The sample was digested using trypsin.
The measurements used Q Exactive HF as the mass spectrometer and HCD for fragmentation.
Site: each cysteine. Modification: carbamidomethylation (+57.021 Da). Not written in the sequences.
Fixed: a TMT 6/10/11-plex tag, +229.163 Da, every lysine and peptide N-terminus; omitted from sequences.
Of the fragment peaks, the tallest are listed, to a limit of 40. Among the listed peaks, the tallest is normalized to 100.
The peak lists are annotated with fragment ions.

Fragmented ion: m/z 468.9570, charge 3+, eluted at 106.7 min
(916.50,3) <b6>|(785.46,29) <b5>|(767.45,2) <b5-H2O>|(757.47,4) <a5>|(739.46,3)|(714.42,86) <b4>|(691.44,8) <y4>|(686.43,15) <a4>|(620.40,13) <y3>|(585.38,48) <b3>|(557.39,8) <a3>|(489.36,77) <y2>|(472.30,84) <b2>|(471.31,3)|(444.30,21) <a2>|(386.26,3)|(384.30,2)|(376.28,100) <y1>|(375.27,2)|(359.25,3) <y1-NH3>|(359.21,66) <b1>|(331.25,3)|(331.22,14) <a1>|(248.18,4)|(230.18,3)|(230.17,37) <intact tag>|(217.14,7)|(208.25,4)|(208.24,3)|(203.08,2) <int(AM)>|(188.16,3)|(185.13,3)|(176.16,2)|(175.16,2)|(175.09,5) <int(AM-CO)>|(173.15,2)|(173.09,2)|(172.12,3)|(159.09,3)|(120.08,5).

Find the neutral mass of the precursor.
By the relation M = (m/z − 1.00728) × 3, M is 1403.849 Da.

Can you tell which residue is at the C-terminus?
It is lysine (K).

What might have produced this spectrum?
EIIEAMLK (very strong)

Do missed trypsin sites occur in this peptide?
No missed sites.